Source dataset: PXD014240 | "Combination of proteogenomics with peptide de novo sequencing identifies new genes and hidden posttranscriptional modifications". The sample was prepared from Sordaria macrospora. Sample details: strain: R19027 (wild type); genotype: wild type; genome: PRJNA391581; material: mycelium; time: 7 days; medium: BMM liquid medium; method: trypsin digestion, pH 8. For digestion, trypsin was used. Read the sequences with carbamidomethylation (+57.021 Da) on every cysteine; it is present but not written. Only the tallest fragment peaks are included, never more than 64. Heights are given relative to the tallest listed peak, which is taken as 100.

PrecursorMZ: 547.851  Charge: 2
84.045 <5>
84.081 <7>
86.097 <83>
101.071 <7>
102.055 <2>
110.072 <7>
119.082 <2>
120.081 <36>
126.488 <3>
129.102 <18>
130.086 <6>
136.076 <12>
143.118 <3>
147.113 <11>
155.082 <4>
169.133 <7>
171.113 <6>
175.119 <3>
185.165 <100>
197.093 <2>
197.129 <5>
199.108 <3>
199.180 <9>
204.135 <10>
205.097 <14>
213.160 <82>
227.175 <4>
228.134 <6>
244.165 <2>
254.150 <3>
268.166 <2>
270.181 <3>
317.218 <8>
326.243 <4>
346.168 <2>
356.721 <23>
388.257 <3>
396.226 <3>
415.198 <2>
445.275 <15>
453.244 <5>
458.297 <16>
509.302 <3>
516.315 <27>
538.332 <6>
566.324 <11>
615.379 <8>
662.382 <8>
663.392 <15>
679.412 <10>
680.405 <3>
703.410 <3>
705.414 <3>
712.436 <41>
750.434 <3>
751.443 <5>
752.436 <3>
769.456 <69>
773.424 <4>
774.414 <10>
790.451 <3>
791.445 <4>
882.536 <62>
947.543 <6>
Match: VLLGPVAGALGK [confident]
Modifications: none; Bonds covered: 10 of 11; Organism: Sordaria macrospora; Cleavage: one end was not made by the enzyme; Order not shown by the fragments: V1-L2
Explained peaks:
84.08 → immonium K-17
86.10 → immonium L/I
129.10 → y1-18
130.09 → y1-17
143.12 → internal LG-28
147.11 → y1
155.08 → internal GP
169.13 → internal PV-28
171.11 → internal LG
185.17 → a2
197.13 → internal PV
199.18 → internal LL-28
204.14 → y2
213.16 → b2
227.18 → internal LL
228.13 → internal VAG
254.15 → internal GPV
268.17 → internal LGP
317.22 → y3
326.24 → b3
356.72 → y8^2
388.26 → y4
396.23 → internal PVAGA
445.28 → y5
516.32 → y6
615.38 → y7
712.44 → y8
752.44 → y9-17
769.46 → y9
882.54 → y10